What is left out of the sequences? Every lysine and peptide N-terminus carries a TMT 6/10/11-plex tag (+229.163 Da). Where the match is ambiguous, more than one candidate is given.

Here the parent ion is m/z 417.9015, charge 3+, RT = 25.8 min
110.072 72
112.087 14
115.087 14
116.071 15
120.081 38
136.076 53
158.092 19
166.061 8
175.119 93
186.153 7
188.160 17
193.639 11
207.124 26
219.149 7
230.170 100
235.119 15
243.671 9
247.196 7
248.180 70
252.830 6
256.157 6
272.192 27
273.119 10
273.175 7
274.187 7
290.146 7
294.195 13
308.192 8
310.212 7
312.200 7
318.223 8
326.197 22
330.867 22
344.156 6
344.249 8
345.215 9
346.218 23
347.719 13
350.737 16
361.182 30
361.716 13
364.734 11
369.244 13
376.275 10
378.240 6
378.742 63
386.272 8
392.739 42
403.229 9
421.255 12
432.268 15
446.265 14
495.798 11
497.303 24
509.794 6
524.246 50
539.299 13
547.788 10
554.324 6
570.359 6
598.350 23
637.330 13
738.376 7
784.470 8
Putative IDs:
* RQTLYADR 0.99
Mods: only the fixed ones; Chemical formula: C51[13C]4H91N16[15N]O16; Precursor error: -8.6 ppm; Matched intensity: 41%; From protein: Myomesin-3 (MYOM3, F6S5A5); Order taken from the database: none
Peak assignments:
| m/z | ion |
|---|---|
| 112.09 | imm R-NH3 |
| 136.08 | imm Y |
| 158.09 | y1-NH3+ |
| 175.12 | y1+ |
| 193.64 | b1++ |
| 230.17 | intact tag |
| 273.12 | y2-NH3+ |
| 290.15 | y2+ |
| 308.19 | b3++ |
| 344.16 | y3-NH3+ |
| 361.18 | y3+ |
| 364.73 | b4++ |
| 386.27 | b1+ |
| 446.27 | b5++ |
| 497.30 | b2-NH3+ |
| 524.25 | y4+ |
| 539.30 | b7++ |
| 598.35 | b3-NH3+ |
| 637.33 | y5+ |
| 738.38 | y6+ |

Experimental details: Sample organism: Equus caballus. The sample: strain: Warmblood; material: gluteus medius muscle; mixed groups: myofibrillar myopathy and control horses in one TMT10 set; extract: RIPA buffer protein extract, tryptic peptides. Digestion enzyme: trypsin. Instrument used: Q Exactive HF.